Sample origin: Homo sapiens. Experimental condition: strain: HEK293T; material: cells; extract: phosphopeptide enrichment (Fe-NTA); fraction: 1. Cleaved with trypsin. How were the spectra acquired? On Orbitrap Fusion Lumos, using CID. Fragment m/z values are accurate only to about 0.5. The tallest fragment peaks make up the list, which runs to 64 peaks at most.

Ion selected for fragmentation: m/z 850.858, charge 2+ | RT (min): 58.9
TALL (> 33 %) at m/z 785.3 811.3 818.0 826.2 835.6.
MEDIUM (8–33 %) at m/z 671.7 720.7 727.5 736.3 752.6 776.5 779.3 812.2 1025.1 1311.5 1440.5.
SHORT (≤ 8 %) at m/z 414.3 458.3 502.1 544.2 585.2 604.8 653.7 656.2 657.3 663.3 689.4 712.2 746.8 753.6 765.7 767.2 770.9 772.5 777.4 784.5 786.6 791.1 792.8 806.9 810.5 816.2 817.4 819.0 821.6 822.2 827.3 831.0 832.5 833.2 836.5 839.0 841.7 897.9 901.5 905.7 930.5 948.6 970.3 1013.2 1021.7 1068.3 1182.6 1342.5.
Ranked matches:
1) [TMT6plex]-ALGGEDS[Phospho]ENEEEL (prob. 0.90)
Modified residues: a TMT 6/10/11-plex tag on the N-terminus and phosphorylation on S7
Molecular formula: C63[13C]4H107N15[15N]O33P
Calculated monoisotopic mass: 1699.7029 Da
Cleavages seen: 6 of 12
From protein: Myb-binding protein 1A (MYBBP1A, Q9BQG0)
Position in protein: 769-781
Organism: Homo sapiens
Observed mass: 1699.701 Da
Cleavage: one end was not made by the enzyme
Order taken from the database: A1-L2, G3-D6, S7-E8, E12-L13
Fragment assignments: 414.3 b2, 772.5 b6, 1068.3 b8, 1182.6 b9, 1311.5 b10, 1440.5 b11, 970.3 b8-H3PO4, 1342.5 b11-H3PO4